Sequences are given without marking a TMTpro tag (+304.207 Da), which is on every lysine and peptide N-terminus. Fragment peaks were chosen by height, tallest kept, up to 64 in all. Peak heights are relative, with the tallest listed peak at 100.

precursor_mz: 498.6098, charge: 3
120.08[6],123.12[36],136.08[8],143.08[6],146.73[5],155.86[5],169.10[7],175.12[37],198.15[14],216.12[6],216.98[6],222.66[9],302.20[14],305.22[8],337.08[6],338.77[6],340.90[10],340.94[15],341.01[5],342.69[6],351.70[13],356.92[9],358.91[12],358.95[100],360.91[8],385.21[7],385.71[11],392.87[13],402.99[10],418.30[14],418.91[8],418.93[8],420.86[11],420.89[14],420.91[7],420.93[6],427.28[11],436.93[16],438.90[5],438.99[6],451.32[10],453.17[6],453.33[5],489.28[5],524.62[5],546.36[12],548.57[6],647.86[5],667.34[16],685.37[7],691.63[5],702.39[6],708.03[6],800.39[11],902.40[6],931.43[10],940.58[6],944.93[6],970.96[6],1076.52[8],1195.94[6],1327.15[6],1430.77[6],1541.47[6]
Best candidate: LQMDEELRR
Match confidence: very likely
Modifications: only the fixed ones
Calculated monoisotopic mass: 1492.7993 Da
Precursor mass error: +5.6 ppm
Explained intensity: 22%
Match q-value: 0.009
From protein: Genetic suppressor element 1 (Gse1, Q3U3C9)
Location: 331-339
Taxon: Mus musculus
Observed mass: 1492.808 Da
Order not shown by the fragments: M3-D4, L7-R8
Assigned peaks: [(175.12, "y1"), (418.30, "b1"), (351.70, "y5^2"), (546.36, "b2"), (800.39, "y6-NH3"), (427.28, "y3-NH3"), (931.43, "y7-NH3"), (222.66, "y3^2"), (305.22, "intact tag"), (1076.52, "y8"), (685.37, "y5-NH3"), (702.39, "y5"), (342.69, "y5-H2O^2")]

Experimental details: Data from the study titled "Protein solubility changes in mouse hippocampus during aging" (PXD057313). This one is from Mus musculus. Recorded for this sample: run type: fraction series; material: hippocampus; fraction: 34. The sample was digested using trypsin. Instrument = Orbitrap Exploris 480; fragmentation = HCD.